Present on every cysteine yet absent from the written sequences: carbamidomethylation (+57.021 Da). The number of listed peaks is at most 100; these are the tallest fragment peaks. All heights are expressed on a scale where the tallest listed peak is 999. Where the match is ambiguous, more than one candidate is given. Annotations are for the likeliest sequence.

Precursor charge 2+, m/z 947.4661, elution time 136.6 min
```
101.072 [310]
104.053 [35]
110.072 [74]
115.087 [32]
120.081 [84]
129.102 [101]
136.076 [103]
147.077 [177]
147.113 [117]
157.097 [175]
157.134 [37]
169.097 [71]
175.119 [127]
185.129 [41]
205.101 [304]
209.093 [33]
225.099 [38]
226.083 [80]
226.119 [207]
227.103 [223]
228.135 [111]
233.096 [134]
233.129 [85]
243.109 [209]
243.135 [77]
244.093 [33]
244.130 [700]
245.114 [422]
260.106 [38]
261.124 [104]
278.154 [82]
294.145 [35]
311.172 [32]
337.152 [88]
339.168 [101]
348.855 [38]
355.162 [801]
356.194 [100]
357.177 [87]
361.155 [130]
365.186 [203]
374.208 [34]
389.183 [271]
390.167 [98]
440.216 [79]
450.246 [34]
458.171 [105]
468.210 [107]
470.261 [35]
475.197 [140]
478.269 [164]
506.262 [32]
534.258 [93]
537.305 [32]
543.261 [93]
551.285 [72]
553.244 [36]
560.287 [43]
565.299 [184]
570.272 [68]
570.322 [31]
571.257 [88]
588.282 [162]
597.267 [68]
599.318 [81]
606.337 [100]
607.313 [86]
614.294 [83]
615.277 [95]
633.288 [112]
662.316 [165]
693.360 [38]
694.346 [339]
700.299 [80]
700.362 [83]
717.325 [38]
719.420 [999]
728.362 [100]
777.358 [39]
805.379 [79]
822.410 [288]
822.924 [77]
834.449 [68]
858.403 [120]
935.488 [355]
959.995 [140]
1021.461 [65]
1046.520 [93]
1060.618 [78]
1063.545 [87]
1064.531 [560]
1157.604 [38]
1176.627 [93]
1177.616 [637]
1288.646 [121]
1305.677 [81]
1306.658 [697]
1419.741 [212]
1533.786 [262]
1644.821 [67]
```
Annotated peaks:
147.113	y1 +K
278.154	y2 +M
365.186	y3 +S
478.269	y4 +L
607.313	y5 +Q(deam)
694.346	y6 +S
822.410	y7 +Q
935.488	y8 +L
1064.531	y9 +E
1177.616	y10 +I
1306.658	y11 +E
1419.741	y12 +L
1533.786	y13 +N
233.096	b2 +TM
361.155	b3 +Q
475.197	b4 +N
588.282	b5 +L
717.325	b6 +E
129.102	y1-H2O
261.124	y2-NH3
805.379	y7-NH3
1046.520	y9-H2O
1288.646	y11-H2O
1644.821	y14-NH3
458.171	b4-NH3
570.272	b5-H2O
571.257	b5-NH3
700.299	b6-NH3
205.101	a2
560.287	a5
339.168	int. NLE-H2O
356.194	int. QNL
357.177	int. NLE
470.261	int. NLEI
101.072	imm(Q)
104.053	imm(M)
Call: TMQNLEIELQSQ(deam)LSMK
Confidence: fairly high
Lower-ranked matches: none found
Chemical formula: C79H136N20O29S2; Error: -2.5 ppm; Matched intensity: 44%; Bond coverage: 14 of 15; Protein match: Keratin, type I cytoskeletal 14 (KRT14, P02533); Protein positions: 337-352; Taxon: Homo sapiens; Observed mass: 1892.918 Da; Order not shown by the fragments: T1-M2

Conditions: Material from Homo sapiens was analysed. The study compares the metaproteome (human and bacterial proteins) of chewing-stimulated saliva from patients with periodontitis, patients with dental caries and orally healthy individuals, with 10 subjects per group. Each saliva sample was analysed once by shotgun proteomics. Recorded for this sample: material: stimulated saliva; extract: LysC and trypsin digest; method: nano-LC C18 reversed phase, Q Exactive HF, top12 DDA HCD. The proteins were cleaved with trypsin. Fragmentation mode: HCD.